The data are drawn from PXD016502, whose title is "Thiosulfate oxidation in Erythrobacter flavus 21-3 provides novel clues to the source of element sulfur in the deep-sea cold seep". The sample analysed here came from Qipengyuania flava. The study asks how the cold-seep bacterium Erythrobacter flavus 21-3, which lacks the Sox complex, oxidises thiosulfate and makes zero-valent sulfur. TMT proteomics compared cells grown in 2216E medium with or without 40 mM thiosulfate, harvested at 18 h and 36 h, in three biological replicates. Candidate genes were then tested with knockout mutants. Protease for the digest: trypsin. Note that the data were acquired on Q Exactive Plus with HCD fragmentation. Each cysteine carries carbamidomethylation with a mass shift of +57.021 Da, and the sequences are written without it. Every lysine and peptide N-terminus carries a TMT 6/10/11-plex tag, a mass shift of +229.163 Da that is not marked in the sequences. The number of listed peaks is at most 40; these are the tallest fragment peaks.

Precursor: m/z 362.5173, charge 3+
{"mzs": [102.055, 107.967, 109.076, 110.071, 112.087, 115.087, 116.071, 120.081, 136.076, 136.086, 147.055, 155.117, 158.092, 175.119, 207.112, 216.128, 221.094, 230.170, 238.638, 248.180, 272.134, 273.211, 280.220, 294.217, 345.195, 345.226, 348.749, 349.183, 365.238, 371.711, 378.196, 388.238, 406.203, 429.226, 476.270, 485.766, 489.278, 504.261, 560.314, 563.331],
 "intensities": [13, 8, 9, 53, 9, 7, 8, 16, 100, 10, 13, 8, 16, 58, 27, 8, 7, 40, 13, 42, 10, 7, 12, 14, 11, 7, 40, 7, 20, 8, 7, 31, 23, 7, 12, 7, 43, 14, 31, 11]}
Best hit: EYGTGSSR
Certainty: 0.90
Formula: C42[13C]4H73N12[15N]O17 | Theoretical neutral mass: 1084.5352 Da | Error: -4.7 ppm | Matched intensity: 35% | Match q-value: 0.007 | Order not shown by the fragments: E1-T4
Labelled peaks: {"y1": 175.119, "y3": 349.183, "y4": 406.203, "y1-NH3": 158.092, "b2-H2O": 504.261, "imm E": 102.055, "imm R-NH3": 112.087, "imm Y": 136.076, "cleaved tag": 230.170}